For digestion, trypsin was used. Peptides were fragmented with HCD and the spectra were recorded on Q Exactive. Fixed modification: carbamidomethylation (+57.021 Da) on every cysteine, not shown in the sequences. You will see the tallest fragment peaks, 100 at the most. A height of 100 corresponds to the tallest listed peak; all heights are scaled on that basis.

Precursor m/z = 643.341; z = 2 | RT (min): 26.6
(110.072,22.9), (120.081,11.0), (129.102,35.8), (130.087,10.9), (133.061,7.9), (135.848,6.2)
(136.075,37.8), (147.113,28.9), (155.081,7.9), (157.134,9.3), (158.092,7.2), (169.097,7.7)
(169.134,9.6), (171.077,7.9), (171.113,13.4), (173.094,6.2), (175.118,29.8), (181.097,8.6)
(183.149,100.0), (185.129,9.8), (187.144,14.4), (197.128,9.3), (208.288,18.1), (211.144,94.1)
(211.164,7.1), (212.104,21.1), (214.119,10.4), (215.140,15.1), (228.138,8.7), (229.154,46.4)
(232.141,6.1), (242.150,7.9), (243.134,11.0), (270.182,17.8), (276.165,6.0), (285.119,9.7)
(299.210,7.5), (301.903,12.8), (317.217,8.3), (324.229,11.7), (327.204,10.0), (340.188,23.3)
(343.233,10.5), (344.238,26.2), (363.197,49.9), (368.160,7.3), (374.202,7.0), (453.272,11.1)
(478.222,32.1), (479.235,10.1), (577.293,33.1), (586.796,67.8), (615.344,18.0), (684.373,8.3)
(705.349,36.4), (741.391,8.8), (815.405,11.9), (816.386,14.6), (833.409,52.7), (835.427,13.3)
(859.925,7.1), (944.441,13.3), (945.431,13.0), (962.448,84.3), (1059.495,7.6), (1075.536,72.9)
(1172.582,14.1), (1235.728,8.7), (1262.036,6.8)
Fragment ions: y1 +R = 175.12, y2 +T = 276.17, y3 +S = 363.20, y4 +N[Deamidated] = 478.22, y5 +V = 577.29, y6 +Q = 705.35, y7 +Q = 833.41, y8 +E = 962.45, y9 +L = 1075.54, y10 +P = 1172.58, y10++ = 586.80, b2 +LP = 211.14, b3 +L = 324.23, b4 +E = 453.27, y1-NH3 = 158.09, y7-H2O = 815.41, y7-NH3 = 816.39, y8-H2O = 944.44, y8-NH3 = 945.43, a2 = 183.15, LE-CO internal = 215.14, LE internal = 243.13, PLE internal = 340.19
Candidate: LPLEQQVN[Deamidated]STR (very strong, 99%)
Molecular formula: C54H92N16O20; Intensity explained: 57%